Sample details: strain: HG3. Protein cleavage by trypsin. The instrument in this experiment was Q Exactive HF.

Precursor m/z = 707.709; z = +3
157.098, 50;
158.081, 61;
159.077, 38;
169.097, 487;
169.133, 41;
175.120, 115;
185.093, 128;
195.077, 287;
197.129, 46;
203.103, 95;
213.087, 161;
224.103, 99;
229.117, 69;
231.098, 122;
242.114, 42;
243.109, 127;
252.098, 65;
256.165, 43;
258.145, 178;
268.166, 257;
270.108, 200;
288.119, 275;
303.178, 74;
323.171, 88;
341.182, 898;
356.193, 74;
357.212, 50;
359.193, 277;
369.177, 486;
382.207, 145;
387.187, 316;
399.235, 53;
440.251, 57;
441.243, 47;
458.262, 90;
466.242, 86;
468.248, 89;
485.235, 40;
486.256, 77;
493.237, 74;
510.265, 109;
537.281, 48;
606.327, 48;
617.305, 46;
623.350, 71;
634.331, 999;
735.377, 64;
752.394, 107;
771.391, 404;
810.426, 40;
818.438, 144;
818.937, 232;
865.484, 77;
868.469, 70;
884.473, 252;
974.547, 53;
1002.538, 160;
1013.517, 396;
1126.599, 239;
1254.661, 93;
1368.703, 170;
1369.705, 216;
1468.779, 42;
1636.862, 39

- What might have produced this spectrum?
  ETGVVPAVNQIELHPAYQR (high, 99%)

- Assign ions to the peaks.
  y1 = 175.120, y2 = 303.178, y3 = 466.242, y4 = 537.281, y5 = 634.331, y6 = 771.391, y7 = 884.473, y8 = 1013.517, y9 = 1126.599, y10 = 1254.661, y11 = 1368.703, y14++ = 818.438, b2 = 231.098, b3 = 288.119, b4 = 387.187, b5 = 486.256, y5-NH3 = 617.305, b2-H2O = 213.087, b3-H2O = 270.108, b4-H2O = 369.177, b5-H2O = 468.248, a2 = 203.103, a4 = 359.193, a5 = 458.262, internal GV = 157.098, internal TG = 159.077, internal PA = 169.097, internal VP-CO = 169.133, internal VP = 197.129, internal NQ = 243.109, internal GVV = 256.165, internal TGV = 258.145, internal VPA = 268.166, internal NQI = 356.193, internal TGVV = 357.212, internal PAVN = 382.207, internal NQIE = 485.235, internal PAVNQ = 510.265, internal PAVNQI = 623.350, y14++ 13C = 818.937, y11 13C = 1369.705

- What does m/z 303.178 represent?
  The m/z 303.178 peak is y2, meaning the last 2 residues (QR), charge 1+.

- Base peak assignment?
  m/z: 634.331 | Ion: y5 | Description: the last 5 residues (PAYQR), charge 1+

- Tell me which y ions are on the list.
  y1, y2, y3, y4, y5, y6, y7, y8, y9, y10, y11 and y14.

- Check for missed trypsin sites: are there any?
  It has none.